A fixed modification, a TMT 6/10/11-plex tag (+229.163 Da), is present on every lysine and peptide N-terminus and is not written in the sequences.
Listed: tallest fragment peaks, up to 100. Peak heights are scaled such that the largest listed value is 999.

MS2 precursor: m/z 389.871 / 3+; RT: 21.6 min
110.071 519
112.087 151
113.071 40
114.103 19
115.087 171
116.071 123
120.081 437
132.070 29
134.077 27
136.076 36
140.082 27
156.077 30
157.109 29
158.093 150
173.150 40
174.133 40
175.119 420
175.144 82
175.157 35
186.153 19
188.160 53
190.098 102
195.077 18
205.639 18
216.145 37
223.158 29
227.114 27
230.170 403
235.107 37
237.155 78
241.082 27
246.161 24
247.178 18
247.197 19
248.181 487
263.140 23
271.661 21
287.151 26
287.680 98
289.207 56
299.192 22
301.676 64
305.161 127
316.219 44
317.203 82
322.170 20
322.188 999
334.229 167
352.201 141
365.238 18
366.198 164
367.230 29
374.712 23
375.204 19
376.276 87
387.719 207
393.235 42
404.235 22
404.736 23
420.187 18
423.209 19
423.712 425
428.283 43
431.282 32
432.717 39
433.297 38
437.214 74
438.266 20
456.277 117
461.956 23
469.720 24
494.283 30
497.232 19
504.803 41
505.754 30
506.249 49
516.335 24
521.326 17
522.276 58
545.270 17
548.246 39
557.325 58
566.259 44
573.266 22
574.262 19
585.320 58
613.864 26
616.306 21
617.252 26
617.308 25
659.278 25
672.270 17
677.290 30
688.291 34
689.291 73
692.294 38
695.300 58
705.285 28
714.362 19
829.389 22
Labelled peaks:
ion	m/z
y1 +R	175.119
y2 +F	322.188
y3 +D	437.214
y4 +E	566.259
y5 +E	695.300
b1 +S	317.203
b2^2+ +R	237.155
b3^2+ +E	301.676
b4^2+ +E	366.198
b5^2+ +D	423.712
y1-H2O	157.109
y1-NH3	158.093
y2-NH3	305.161
y3-NH3	420.187
y4-H2O	548.246
y5-H2O	677.290
b2-NH3	456.277
b3-NH3	585.320
b4-NH3	714.362
b5-NH3	829.389
a1	289.207
imm. R-NH3	112.087
imm. F	120.081
whole tag	230.170
ID: SREEDFR
Confidence: 99%
PTMs: only the fixed ones
Molecular formula: C46[13C]4H79N14[15N]O17
Matched intensity: 50%
Backbone bonds with an ion: 6 of 6
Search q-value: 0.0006
Protein's organism: Homo sapiens
Neutral mass: 1166.591 Da
Stretches of unproven order: none

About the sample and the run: Source organism: Homo sapiens. Recorded for this sample: strain: HUDEP2; material: cells; mixed conditions: wild type and HBB knockout. enzyme=trypsin. Which instrument and fragmentation? LTQ Orbitrap and HCD.